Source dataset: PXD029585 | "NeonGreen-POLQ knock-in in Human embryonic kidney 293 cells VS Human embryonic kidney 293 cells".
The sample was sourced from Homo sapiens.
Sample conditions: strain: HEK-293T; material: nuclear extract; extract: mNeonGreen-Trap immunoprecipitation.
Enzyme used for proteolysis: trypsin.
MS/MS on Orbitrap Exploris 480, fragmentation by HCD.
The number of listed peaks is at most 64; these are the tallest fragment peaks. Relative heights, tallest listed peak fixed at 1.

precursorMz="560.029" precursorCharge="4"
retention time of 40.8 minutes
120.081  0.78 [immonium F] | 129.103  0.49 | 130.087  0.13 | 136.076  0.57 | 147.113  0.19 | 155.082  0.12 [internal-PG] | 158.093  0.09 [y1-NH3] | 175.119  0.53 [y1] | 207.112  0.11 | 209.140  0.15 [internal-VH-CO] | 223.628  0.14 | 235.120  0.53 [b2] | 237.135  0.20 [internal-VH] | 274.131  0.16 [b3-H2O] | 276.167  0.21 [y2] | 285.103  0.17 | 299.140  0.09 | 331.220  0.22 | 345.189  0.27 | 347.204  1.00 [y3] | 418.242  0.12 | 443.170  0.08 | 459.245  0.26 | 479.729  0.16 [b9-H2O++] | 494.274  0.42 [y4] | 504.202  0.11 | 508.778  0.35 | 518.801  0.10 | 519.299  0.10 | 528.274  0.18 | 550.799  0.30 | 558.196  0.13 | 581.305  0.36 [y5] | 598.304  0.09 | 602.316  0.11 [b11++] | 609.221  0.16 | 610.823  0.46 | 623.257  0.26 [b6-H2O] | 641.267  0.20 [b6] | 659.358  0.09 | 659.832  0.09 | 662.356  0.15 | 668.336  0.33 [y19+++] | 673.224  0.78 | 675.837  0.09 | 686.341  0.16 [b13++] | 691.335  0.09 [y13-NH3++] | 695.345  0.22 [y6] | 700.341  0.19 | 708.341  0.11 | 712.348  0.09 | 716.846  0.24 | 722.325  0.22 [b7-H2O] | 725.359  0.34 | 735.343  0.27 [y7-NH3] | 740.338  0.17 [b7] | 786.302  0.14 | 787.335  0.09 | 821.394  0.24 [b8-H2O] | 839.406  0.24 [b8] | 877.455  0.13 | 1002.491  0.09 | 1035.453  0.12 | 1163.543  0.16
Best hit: HPGSFDVVHVKD[Dehydrated]ANGNSFATR - uncertain, 55%